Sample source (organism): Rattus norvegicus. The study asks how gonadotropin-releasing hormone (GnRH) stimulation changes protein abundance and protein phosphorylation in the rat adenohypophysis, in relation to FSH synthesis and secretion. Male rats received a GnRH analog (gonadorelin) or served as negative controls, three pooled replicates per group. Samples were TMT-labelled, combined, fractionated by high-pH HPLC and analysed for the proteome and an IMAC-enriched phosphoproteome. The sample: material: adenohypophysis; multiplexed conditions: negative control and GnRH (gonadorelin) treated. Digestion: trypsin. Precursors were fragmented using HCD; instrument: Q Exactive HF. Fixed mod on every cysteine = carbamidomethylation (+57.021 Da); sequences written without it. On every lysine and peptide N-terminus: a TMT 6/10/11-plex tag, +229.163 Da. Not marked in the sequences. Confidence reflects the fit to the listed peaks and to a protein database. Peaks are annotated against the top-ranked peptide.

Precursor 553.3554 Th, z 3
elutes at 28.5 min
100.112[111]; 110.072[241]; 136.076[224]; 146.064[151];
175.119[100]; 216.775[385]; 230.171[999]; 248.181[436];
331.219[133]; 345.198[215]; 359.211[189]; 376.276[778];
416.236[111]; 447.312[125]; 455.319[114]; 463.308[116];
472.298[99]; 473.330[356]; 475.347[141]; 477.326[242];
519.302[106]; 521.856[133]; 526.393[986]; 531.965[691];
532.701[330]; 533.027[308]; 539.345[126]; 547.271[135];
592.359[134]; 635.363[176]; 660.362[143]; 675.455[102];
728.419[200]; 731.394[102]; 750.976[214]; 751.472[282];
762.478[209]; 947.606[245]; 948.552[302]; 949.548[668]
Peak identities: y1 +K (376.276) | y2 +V (475.347) | b7^2+ (592.359) | cleaved tag (230.171)
Interpretation: VKGPEVDVK
Posterior probability: 0.65
Next best: ELKPEQVK 0.10
Different peptides fit this precursor.